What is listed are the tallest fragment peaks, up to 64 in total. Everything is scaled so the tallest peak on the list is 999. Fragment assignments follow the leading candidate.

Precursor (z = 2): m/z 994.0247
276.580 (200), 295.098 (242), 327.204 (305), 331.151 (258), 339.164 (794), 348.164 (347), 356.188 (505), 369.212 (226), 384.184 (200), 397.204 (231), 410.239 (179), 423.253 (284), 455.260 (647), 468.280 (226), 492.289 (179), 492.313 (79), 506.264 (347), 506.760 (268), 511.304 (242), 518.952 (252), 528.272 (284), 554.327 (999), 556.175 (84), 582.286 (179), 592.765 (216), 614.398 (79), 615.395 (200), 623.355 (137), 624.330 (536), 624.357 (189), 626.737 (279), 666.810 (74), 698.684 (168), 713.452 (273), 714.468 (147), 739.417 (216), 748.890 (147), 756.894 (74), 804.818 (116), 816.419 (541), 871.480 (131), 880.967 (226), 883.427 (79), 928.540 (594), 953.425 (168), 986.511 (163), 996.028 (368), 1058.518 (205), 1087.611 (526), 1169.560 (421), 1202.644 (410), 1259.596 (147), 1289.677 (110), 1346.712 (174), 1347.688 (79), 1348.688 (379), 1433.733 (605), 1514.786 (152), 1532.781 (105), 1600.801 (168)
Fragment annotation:
614.398: y5
1087.611: y10
1202.644: y11 +D
1289.677: y12 +S
1346.712: y13 +G
1433.733: y14 +S
1532.781: y15 +V
816.419: y16 2+ +V
356.188: b3 +NIQ
455.260: b4 +V
554.327: b5 +V
1058.518: b11
1600.801: b16
1514.786: y15-H2O
339.164: b3-NH3
623.355: b6-H2O
624.330: b6-NH3
883.427: b9-NH3
327.204: int. QVV
Putative peptide: NIQVVSGSDGTTDVLNIVR
Chance of being right: 99%
Modified residues: none | Formula: C83H143N25O31 | Calculated monoisotopic mass: 1986.0382 Da | Precursor error: -1.7 ppm | Explained intensity: 44% | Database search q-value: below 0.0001 | Protein: TonB-dependent receptor (CCNA_03248, A0A0H3CB68) | Precursor neutral mass: 1986.035 Da | Residues the ladder does not order: N1-Q3, G10-T11, T12-V14, L15-N16, I17-R19

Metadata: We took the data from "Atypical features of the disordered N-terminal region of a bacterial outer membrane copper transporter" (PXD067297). The origin of the sample is Caulobacter vibrioides NA1000. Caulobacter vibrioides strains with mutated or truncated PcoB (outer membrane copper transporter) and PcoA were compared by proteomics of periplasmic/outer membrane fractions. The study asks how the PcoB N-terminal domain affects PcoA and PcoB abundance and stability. Experimental condition: strain: NA1000; medium: PYE. The peptides come from proteins digested with trypsin. Instrument | timsTOF Pro.